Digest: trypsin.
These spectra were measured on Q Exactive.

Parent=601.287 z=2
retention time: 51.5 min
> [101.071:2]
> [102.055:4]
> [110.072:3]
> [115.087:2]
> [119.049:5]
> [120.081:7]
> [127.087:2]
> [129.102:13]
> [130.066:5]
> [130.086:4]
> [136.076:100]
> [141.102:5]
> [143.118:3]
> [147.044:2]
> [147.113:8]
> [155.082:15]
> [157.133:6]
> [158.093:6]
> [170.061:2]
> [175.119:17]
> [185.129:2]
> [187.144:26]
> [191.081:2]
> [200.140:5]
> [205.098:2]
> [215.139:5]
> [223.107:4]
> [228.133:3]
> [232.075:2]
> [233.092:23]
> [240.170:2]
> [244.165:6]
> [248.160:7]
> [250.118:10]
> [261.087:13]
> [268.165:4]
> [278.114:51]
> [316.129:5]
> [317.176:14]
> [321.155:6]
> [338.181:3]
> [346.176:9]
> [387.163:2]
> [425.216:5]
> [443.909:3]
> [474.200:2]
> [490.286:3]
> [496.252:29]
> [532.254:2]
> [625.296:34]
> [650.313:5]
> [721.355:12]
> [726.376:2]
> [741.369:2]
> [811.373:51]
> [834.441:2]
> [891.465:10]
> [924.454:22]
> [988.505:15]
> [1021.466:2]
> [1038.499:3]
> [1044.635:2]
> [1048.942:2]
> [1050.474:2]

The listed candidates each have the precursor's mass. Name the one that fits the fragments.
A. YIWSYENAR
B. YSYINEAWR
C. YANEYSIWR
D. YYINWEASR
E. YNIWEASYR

YNIWEASYR, labeled E. Matches among the b and y ions: 2 for A, 2 for B, 2 for C, 2 for D and 9 for E.

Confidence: secure, 99%
Identified fragments:
136.076  immonium Y
278.114  b_2
811.373  y_6
625.296  y_5
496.252  y_4
924.454  y_7
175.119  y_1
261.087  b_2-NH3
250.118  a_2
158.093  y_1-NH3
321.155  y_2-NH3
200.140  int(NI-CO)
316.129  int(WE)
425.216  y_3
102.055  immonium E
1038.499  y_8
228.133  int(NI)
338.181  y_2
474.200  int(WEAS)
1021.466  y_8-NH3
Another precursor seems to contribute: TLPGIAC[+57.0215]LETK/2 at m/z 601.83, with y_1 147.113, b_2 215.139, y_2 248.160, y_4 490.286, y_6 721.355, y_7 834.441, y_8 891.465